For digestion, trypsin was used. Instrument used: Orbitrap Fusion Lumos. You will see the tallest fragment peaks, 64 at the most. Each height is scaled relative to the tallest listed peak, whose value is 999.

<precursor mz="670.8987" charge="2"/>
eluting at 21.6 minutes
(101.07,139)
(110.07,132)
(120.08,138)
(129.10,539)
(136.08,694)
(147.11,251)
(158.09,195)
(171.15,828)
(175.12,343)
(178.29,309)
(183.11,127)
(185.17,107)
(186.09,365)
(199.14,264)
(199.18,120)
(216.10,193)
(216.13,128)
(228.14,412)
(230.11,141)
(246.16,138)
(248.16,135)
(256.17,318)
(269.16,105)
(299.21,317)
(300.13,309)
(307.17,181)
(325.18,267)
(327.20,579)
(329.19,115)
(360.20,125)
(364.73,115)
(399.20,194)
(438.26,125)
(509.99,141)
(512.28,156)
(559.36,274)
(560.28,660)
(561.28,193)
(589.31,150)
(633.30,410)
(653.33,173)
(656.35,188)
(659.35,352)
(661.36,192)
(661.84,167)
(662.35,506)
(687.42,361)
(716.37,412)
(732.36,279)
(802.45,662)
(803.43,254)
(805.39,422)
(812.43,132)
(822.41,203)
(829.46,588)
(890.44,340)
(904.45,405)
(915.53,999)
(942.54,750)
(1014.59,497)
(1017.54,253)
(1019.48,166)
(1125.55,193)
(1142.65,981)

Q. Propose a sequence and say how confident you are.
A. VVGAVIDQGLITR
How sure: confident, 99%
Other candidates: none

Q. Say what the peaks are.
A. 915.53 -> y_8 | 1142.65 -> y_11 | 171.15 -> a_2 | 802.45 -> y_7 | 327.20 -> b_4 | 1014.59 -> y_9 | 228.14 -> int. VGA | 687.42 -> y_6 | 175.12 -> y_1 | 256.17 -> b_3 | 299.21 -> a_4 | 559.36 -> y_5 | 199.14 -> b_2 | 158.09 -> y_1-NH3 | 101.07 -> immonium Q

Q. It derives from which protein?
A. Uncharacterized protein C11orf98 (C11orf98, E9PRG8), residues 36 to 48.